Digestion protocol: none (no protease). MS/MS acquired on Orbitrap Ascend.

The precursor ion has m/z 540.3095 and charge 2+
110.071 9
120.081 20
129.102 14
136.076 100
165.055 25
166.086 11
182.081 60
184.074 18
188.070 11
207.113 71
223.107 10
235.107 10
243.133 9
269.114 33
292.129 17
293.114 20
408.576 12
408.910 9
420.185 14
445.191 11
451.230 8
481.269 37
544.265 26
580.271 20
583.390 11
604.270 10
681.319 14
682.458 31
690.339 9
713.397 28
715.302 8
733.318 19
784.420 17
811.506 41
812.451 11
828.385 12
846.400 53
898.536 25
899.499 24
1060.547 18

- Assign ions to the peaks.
  Y immonium (136.08), y1 (182.08), y2 (269.11), b5 (583.39), b6 (682.46), b7 (811.51), b8 (898.54)

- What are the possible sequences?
  LTRVLVESY
Posterior probability: 99%

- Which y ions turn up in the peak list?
  y1 and y2.

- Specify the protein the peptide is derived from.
  Nucleoredoxin (NXN, Q6DKJ4), residues 211 to 219.

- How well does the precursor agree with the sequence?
  The error is +2.0 ppm, given a calculated m/z of 540.3084.